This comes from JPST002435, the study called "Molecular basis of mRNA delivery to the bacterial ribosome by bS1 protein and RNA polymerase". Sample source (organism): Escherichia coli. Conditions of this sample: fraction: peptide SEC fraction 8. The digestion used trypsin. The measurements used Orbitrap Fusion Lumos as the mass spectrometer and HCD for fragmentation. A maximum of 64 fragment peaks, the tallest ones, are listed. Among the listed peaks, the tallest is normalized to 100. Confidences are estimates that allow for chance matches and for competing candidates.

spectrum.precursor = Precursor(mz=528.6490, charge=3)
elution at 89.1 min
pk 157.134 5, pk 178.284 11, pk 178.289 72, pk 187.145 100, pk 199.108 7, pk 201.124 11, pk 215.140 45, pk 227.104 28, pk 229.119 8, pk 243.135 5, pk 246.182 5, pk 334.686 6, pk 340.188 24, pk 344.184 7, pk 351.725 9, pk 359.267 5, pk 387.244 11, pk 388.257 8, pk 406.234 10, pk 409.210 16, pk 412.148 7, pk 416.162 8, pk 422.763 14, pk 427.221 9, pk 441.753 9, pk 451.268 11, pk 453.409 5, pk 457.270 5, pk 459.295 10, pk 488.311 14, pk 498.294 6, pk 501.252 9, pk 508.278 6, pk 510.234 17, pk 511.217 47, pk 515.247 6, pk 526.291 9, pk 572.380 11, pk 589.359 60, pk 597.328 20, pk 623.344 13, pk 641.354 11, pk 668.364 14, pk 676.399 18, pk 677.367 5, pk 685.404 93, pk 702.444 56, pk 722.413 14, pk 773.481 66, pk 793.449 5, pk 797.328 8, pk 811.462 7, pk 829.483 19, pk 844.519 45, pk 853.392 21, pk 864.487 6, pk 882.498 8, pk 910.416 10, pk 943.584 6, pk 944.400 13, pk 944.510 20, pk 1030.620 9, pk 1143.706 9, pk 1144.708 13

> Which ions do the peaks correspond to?
246.182	y2+ +VK
359.267	y3+ +I
488.311	y4+ +E
589.359	y5+ +T
702.444	y6+ +L
351.725	y6++
773.481	y7+ +A
387.244	y7++
844.519	y8+ +A
422.763	y8++
943.584	y9+ +V
1030.620	y10+ +S
1143.706	y11+ +L
685.404	y13++ +PE
457.270	y13+++
215.140	b2+ +TL
641.354	b6+
811.462	b8+ +VA
882.498	b9+ +A
676.399	y13-H2O++
623.344	b6-H2O+
722.413	b7-H2O+
793.449	b8-H2O+
864.487	b9-H2O+
187.145	a2+
199.108	int. PE-CO
201.124	int. LS
227.104	int. PE
243.135	int. EL
340.188	int. LPE
344.184	int. LTE
427.221	int. PELS
526.291	int. PELSV
597.328	int. PELSVA
1144.708	y11+ M+1

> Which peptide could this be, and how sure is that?
#1 TLPELSVAALTEIVK [confident]